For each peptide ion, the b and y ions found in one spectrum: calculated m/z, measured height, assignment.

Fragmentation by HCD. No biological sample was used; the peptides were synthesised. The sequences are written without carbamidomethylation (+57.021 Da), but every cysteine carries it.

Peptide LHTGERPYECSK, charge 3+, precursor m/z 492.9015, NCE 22
peak(251.150, 0.34) <b2>
peak(347.685, 0.02) <b6(2+)>
peak(352.198, 0.04) <b3>
peak(563.253, 0.12) <y9(2+)>
peak(613.777, 1.00) <y10(2+)>
peak(665.796, 0.02) <b11(2+)>
peak(682.307, 0.05) <y11(2+)>
peak(783.334, 0.01) <y6>

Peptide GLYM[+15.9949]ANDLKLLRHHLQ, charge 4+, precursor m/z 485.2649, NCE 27
peak(147.076, 0.20) <y1>
peak(171.113, 0.24) <b2>
peak(260.160, 0.10) <y2>
peak(334.176, 0.04) <b3>
peak(386.580, 0.19) <y9(3+)>
peak(397.219, 0.04) <y3>
peak(458.777, 0.07) <y7(2+)>
peak(462.937, 0.02) <y11(3+)>
peak(486.616, 0.19) <y12(3+)>
peak(522.825, 0.07) <y8(2+)>
peak(534.278, 0.01) <y4>
peak(535.628, 0.39) <y13(3+)>
peak(579.367, 0.09) <y9(2+)>
peak(589.982, 1.00) <y14(3+)>
peak(636.880, 0.05) <y10(2+)>
peak(690.379, 0.02) <y5>
peak(693.902, 0.10) <y11(2+)>
peak(729.420, 0.52) <y12(2+)>
peak(802.938, 0.11) <y13(2+)>
peak(916.548, 0.02) <y7>

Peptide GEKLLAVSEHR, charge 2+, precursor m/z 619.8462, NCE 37
peak(175.119, 0.31) <y1>
peak(187.071, 0.05) <b2>
peak(312.178, 0.36) <y2>
peak(315.166, 0.08) <b3>
peak(428.250, 0.42) <b4>
peak(441.220, 0.03) <y3>
peak(526.814, 0.04) <y9(2+)>
peak(528.253, 0.22) <y4>
peak(541.334, 0.06) <b5>
peak(612.372, 0.02) <b6>
peak(627.321, 0.34) <y5>
peak(698.358, 0.81) <y6>
peak(711.440, 0.01) <b7>
peak(811.442, 1.00) <y7>
peak(924.526, 0.52) <y8>
peak(1052.621, 0.04) <y9>

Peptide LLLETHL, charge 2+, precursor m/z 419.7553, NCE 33
peak(227.175, 0.36) <b2>
peak(269.161, 0.90) <y2>
peak(306.671, 0.03) <y5(2+)>
peak(370.208, 0.61) <y3>
peak(499.251, 0.45) <y4>
peak(612.335, 1.00) <y5>
peak(707.409, 0.05) <b6>
peak(725.419, 0.35) <y6>

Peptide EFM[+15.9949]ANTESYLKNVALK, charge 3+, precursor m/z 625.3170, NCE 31
peak(147.113, 0.36) <y1>
peak(260.197, 0.22) <y2>
peak(277.118, 0.06) <b2>
peak(331.234, 0.11) <y3>
peak(393.266, 0.03) <y7(2+)>
peak(430.302, 0.03) <y4>
peak(518.313, 0.23) <y9(2+)>
peak(544.345, 0.21) <y5>
peak(582.835, 0.15) <y10(2+)>
peak(633.359, 0.47) <y11(2+)>
peak(672.440, 0.26) <y6>
peak(690.380, 0.48) <y12(2+)>
peak(725.899, 1.00) <y13(2+)>
peak(785.524, 0.17) <y7>
peak(799.416, 0.30) <y14(2+)>
peak(948.588, 0.14) <y8>
peak(1035.620, 0.20) <y9>
peak(1164.662, 0.10) <y10>
peak(1265.710, 0.05) <y11>

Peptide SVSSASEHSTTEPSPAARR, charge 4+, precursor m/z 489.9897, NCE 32
peak(175.119, 0.18) <y1>
peak(187.108, 0.39) <b2>
peak(274.140, 0.02) <b3>
peak(285.677, 0.24) <y5(2+)>
peak(329.193, 0.03) <y6(2+)>
peak(377.720, 0.80) <y7(2+)>
peak(402.257, 0.02) <y3>
peak(437.225, 0.30) <y12(3+)>
peak(442.241, 0.05) <y8(2+)>
peak(473.294, 0.02) <y4>
peak(480.239, 0.08) <y13(3+)>
peak(492.765, 0.07) <y9(2+)>
peak(509.250, 0.24) <y14(3+)>
peak(532.929, 0.23) <y15(3+)>
peak(543.289, 0.20) <y10(2+)>
peak(561.940, 0.38) <y16(3+)>
peak(570.347, 0.13) <y5>
peak(586.805, 0.84) <y11(2+)>
peak(590.950, 1.00) <y17(3+)>
peak(623.973, 0.03) <y18(3+)>
peak(655.334, 0.69) <y12(2+)>
peak(657.379, 0.03) <y6>
peak(719.855, 0.23) <y13(2+)>
peak(763.371, 0.38) <y14(2+)>
peak(798.890, 0.34) <y15(2+)>
peak(842.406, 0.08) <y16(2+)>

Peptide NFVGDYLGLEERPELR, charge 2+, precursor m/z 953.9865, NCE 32
peak(175.119, 0.24) <y1>
peak(262.119, 0.33) <b2>
peak(288.203, 0.52) <y2>
peak(361.187, 0.14) <b3>
peak(514.298, 0.24) <y4>
peak(670.399, 0.14) <y5>
peak(687.872, 1.00) <y11(2+)>
peak(799.442, 0.14) <y6>
peak(823.431, 0.05) <y14(2+)>
peak(1098.590, 0.05) <y9>
peak(1619.770, 0.10) <b14>

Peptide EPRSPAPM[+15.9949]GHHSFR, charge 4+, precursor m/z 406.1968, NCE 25
peak(175.119, 0.02) <y1>
peak(273.643, 0.03) <y4(2+)>
peak(322.187, 0.01) <y2>
peak(328.820, 0.21) <y8(3+)>
peak(342.172, 0.02) <y5(2+)>
peak(370.683, 0.03) <y6(2+)>
peak(409.219, 0.06) <y3>
peak(444.201, 0.10) <y7(2+)>
peak(492.727, 1.00) <y8(2+)>
peak(498.246, 0.03) <y13(3+)>
peak(528.246, 0.03) <y9(2+)>
peak(546.278, 0.07) <y4>
peak(638.326, 0.02) <b6>
peak(683.337, 0.02) <y5>
peak(740.359, 0.09) <y6>

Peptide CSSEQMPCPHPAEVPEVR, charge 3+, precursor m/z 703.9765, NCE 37
peak(175.119, 0.09) <y1>
peak(248.070, 0.17) <b2>
peak(274.187, 0.26) <y2>
peak(335.102, 0.09) <b3>
peak(448.745, 0.05) <y8(2+)>
peak(464.145, 0.03) <b4>
peak(500.283, 0.13) <y4>
peak(517.275, 0.08) <y9(2+)>
peak(565.801, 0.10) <y10(2+)>
peak(592.203, 0.01) <b5>
peak(599.351, 0.14) <y5>
peak(645.817, 0.03) <y11(2+)>
peak(694.343, 0.23) <y12(2+)>
peak(728.394, 0.06) <y6>
peak(759.863, 0.06) <y13(2+)>
peak(799.431, 0.07) <y7>
peak(888.414, 0.03) <y15(2+)>
peak(896.484, 1.00) <y8>
peak(931.930, 0.03) <y16(2+)>
peak(1033.542, 0.08) <y9>
peak(1130.595, 0.31) <y10>
peak(1290.626, 0.04) <y11>
peak(1387.679, 0.15) <y12>
peak(1518.719, 0.01) <y13>

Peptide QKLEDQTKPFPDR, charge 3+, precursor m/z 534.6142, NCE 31
peak(175.119, 0.13) <y1>
peak(316.164, 0.12) <y5(2+)>
peak(370.245, 0.01) <b3>
peak(380.211, 0.04) <y6(2+)>
peak(387.199, 0.14) <y3>
peak(486.261, 0.07) <b8(2+)>
peak(494.764, 0.04) <y8(2+)>
peak(534.267, 0.09) <y4>
peak(552.278, 0.10) <y9(2+)>
peak(614.314, 0.04) <b5>
peak(616.799, 0.13) <y10(2+)>
peak(631.320, 1.00) <y5>
peak(673.341, 0.30) <y11(2+)>
peak(737.388, 0.02) <y12(2+)>
peak(759.415, 0.06) <y6>
peak(843.421, 0.01) <b7>
peak(860.462, 0.03) <y7>

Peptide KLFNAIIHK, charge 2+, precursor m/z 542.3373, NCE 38
peak(147.113, 0.27) <y1>
peak(242.186, 0.13) <b2>
peak(284.172, 1.00) <y2>
peak(389.255, 0.06) <b3>
peak(397.256, 0.38) <y3>
peak(478.290, 0.02) <y8(2+)>
peak(503.298, 0.04) <b4>
peak(510.340, 0.10) <y4>
peak(574.335, 0.13) <b5>
peak(581.377, 0.12) <y5>
peak(687.419, 0.17) <b6>
peak(695.420, 0.17) <y6>
peak(800.503, 0.13) <b7>
peak(842.488, 0.38) <y7>
peak(937.562, 0.06) <b8>
peak(955.572, 0.23) <y8>

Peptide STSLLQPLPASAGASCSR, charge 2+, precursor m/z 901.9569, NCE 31
peak(175.119, 0.01) <y1>
peak(276.119, 0.04) <b3>
peak(389.203, 0.11) <b4>
peak(482.219, 0.07) <y10(2+)>
peak(502.287, 0.08) <b5>
peak(509.214, 0.01) <y4>
peak(630.346, 0.03) <b6>
peak(637.272, 0.03) <y6>
peak(708.309, 0.01) <y7>
peak(795.341, 0.05) <y8>
peak(866.378, 0.01) <y9>
peak(963.431, 0.35) <y10>
peak(1076.515, 0.04) <y11>
peak(1173.568, 1.00) <y12>
peak(1301.627, 0.14) <y13>
peak(1414.711, 0.04) <y14>

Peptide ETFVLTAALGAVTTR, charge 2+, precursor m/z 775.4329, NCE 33
peak(175.119, 0.08) <y1>
peak(231.098, 0.10) <b2>
peak(276.167, 0.05) <y2>
peak(377.214, 0.10) <y3>
peak(378.166, 0.39) <b3>
peak(476.283, 0.08) <y4>
peak(477.234, 0.18) <b4>
peak(547.320, 0.12) <y5>
peak(590.318, 0.04) <b5>
peak(604.341, 0.69) <y6>
peak(691.366, 0.02) <b6>
peak(717.425, 0.37) <y7>
peak(762.403, 0.02) <b7>
peak(788.462, 0.54) <y8>
peak(833.440, 0.03) <b8>
peak(859.500, 0.53) <y9>
peak(960.547, 1.00) <y10>
peak(1073.631, 0.71) <y11>
peak(1172.700, 0.16) <y12>
peak(1319.768, 0.05) <y13>